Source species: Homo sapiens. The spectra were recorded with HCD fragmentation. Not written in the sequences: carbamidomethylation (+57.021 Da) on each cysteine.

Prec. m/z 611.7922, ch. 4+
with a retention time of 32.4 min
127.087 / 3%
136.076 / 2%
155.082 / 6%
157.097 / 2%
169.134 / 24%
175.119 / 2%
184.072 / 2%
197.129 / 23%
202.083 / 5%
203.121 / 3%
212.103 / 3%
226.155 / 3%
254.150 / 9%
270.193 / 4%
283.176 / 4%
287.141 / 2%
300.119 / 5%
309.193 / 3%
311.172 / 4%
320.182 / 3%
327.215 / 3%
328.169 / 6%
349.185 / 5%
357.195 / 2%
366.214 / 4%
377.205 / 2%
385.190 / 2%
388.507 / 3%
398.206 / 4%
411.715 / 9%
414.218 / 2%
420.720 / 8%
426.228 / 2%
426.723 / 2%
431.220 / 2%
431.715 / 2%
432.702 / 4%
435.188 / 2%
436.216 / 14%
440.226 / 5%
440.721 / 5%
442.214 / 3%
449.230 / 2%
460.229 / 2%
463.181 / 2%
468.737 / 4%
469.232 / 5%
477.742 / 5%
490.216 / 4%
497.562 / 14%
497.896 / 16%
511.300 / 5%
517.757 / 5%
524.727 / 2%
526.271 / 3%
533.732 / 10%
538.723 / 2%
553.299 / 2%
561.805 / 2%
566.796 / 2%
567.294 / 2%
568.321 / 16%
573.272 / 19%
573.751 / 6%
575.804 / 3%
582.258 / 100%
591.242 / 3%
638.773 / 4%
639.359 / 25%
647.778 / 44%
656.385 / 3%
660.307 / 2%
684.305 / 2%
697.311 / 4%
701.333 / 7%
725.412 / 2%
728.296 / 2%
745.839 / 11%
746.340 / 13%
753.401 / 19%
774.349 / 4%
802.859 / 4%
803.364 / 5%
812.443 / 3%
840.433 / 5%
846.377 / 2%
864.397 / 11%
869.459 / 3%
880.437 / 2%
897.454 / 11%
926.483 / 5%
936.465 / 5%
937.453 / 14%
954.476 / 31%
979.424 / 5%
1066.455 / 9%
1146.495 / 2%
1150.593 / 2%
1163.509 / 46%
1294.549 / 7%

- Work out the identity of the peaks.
  * 127.087 = b2-NH3²⁺
* 136.076 = Imm-Y
* 155.082 = int. GP
* 169.134 = int. PV-CO
* 175.119 = y1
* 184.072 = int. NS-H2O
* 197.129 = int. PV
* 202.083 = int. NS
* 212.103 = int. GGP
* 254.150 = int. GPV
* 270.193 = b2
* 287.141 = y5²⁺
* 300.119 = int. PSD
* 311.172 = int. GGPV
* 320.182 = b7²⁺
* 327.215 = b3
* 328.169 = int. PVM
* 349.185 = y3
* 377.205 = b8²⁺
* 385.190 = int. GPVM
* 388.507 = y10³⁺
* 411.715 = b9-H2O²⁺
* 420.720 = b9²⁺
* 432.702 = y7²⁺
* 436.216 = y4
* 440.226 = b10-H2O²⁺
* 440.721 = b10-NH3²⁺
* 449.230 = b10²⁺
* 463.181 = int. PSDY
* 468.737 = b11-H2O²⁺
* 469.232 = b11-NH3²⁺
* 477.742 = b11²⁺
* 490.216 = y8²⁺
* 497.562 = y13³⁺
* 497.896 = y13³⁺ isotope
* 511.300 = b5
* 517.757 = b12-NH3²⁺
* 524.727 = y9-H2O²⁺
* 526.271 = b12²⁺
* 533.732 = y9²⁺
* 566.796 = b13-H2O²⁺
* 567.294 = b13-NH3²⁺
* 568.321 = b6
* 573.272 = y5
* 573.751 = y10-NH3²⁺
* 575.804 = b13²⁺
* 582.258 = y10²⁺
* 591.242 = int. PSDYQ
* 638.773 = y11-H2O²⁺
* 639.359 = b7
* 647.778 = y11²⁺
* 684.305 = y6-NH3
* 697.311 = y12²⁺
* 701.333 = y6
* 728.296 = int. PSDYQH
* 745.839 = y13²⁺
* 746.340 = y13²⁺ isotope
* 753.401 = b8
* 774.349 = y14²⁺
* 802.859 = y15²⁺
* 803.364 = y15²⁺ isotope
* 812.443 = a9
* 840.433 = b9
* 846.377 = y16²⁺
* 864.397 = y7
* 869.459 = a10
* 897.454 = b10
* 926.483 = a11
* 936.465 = b11-H2O
* 937.453 = b11-NH3
* 954.476 = b11
* 979.424 = y8
* 1066.455 = y9
* 1150.593 = b13
* 1163.509 = y10
* 1294.549 = y11

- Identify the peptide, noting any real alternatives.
  RLGPSGANSGGPVMPSDYQHSSSR (prob. 99%)

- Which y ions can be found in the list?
  y1, y3, y4, y5, y6, y7, y8, y9, y10, y11, y12, y13, y14, y15 and y16.

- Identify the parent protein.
  Cyclin-dependent kinase 19 (CDK19, Q9BWU1), residues 441 to 464.

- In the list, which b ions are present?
  b2, b3, b5, b6, b7, b8, b9, b10, b11, b12 and b13.